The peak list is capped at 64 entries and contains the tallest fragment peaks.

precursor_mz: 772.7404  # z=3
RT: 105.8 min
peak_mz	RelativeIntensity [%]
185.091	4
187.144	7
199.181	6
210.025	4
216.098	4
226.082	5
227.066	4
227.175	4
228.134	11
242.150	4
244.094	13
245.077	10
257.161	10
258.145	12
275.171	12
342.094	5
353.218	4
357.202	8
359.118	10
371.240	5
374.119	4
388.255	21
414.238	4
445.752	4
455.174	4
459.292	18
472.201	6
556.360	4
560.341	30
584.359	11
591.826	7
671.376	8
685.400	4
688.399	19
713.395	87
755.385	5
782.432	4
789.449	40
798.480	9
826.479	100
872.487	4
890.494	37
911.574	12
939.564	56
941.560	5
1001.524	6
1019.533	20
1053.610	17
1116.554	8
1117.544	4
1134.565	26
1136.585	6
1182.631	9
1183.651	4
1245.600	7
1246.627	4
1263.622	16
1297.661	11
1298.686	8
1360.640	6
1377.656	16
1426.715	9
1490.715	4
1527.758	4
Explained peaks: 275.171 is y2, 388.255 is y3, 459.292 is y4, 560.341 is y5, 688.399 is y6, 789.449 is y7, 890.494 is y8, 445.752 is y8^2+, 1019.533 is y9, 1134.565 is y10, 1263.622 is y11, 1377.656 is y12, 1490.715 is y13, 371.240 is b3, 584.359 is b5, 713.395 is b6, 357.202 is b6^2+, 826.479 is b7, 939.564 is b8, 1053.610 is b9, 1182.631 is b10, 591.826 is b10^2+, 1297.661 is b11, 1426.715 is b12, 1527.758 is b13, 257.161 is y2-H2O, 258.145 is y2-NH3, 671.376 is y6-NH3, 872.487 is y8-H2O, 1001.524 is y9-H2O, 1116.554 is y10-H2O, 1117.544 is y10-NH3, 1245.600 is y11-H2O, 1360.640 is y12-NH3, 755.385 is b13-H2O^2+, 187.144 is a2, 556.360 is a5, 685.400 is a6, 798.480 is a7, 911.574 is a8, 199.181 is int(IL-CO), 216.098 is int(NE-CO), 226.082 is int(NE-H2O), 227.066 is int(ED-H2O), 227.175 is int(IL), 228.134 is int(LN), 242.150 is int(LQ), 244.094 is int(NE), 245.077 is int(ED), 359.118 is int(NED), 374.119 is int(EDE), 414.238 is int(QTAL), 472.201 is int(LNED)
Peptide: TLRNVEILNEDETTQTALQK
Est. probability: 0.50
Could also be: TIRNVEILNEDETTQTALQK, 0.50
Observed mass: 2315.199 Da

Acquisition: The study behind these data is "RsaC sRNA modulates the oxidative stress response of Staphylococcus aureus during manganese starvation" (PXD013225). The biological source of the sample is Staphylococcus aureus. The study examines how the atypical small RNA RsaC of Staphylococcus aureus controls the oxidative stress response, manganese import and nutritional immunity. Label-free proteomics compared cytoplasmic proteins of tested strains grown for 6 h in BHI or in manganese-depleted (chelex-treated) BHI with or without added MnCl2. Sample details: material: cytoplasmic proteins; method: label-free nanoLC-MS/MS. Digestion: trypsin.